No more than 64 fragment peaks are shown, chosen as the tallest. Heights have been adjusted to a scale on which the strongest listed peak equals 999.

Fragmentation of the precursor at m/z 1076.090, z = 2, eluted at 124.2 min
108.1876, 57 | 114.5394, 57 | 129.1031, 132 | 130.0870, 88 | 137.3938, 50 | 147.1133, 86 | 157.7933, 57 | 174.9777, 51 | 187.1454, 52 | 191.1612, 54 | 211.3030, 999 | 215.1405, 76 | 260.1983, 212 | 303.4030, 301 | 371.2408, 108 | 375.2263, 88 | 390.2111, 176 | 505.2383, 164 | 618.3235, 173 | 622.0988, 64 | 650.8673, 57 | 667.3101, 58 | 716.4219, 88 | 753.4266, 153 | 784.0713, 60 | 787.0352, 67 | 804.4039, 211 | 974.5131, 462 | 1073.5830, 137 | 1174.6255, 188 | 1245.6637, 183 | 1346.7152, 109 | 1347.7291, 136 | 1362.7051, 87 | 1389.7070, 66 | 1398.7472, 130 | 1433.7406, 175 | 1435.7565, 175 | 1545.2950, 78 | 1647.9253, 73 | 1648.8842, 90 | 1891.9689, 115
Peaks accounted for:
ion	m/z
y1	147.1133
y2	260.1983
y3	375.2263
y6	716.4219
y13	1398.7472
b2	215.1405
b3	371.2408
b7	753.4266
b14	1435.7565
b16	1647.9253
b18	1891.9689
y1-H2O	129.1031
y1-NH3	130.0870
a2	187.1454
Best hit: TIRPVGEPGANTLELVEDLK (confidence 90%)
Modified residues: none; Calculated mass: 2150.1583 Da; Protein: Protoporphyrinogen oxidase (Ppox, Q9U8D0); Position in protein: 58-77; Observed mass: 2150.165 Da
Probably mixed in: VASEDSGASTATVGLWIDAGSR (2+, m/z 1075.53): y4 390.2111, y5 505.2383, y6 618.3235, y7 804.4039, y9 974.5131, y10 1073.5830, y11 1174.6255, y12 1245.6637, y13 1346.7152, y14 1433.7406

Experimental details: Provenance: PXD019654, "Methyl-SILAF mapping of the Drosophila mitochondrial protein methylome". The specimen is from Drosophila melanogaster. The enzyme used for digestion was trypsin. The data were collected using HCD fragmentation.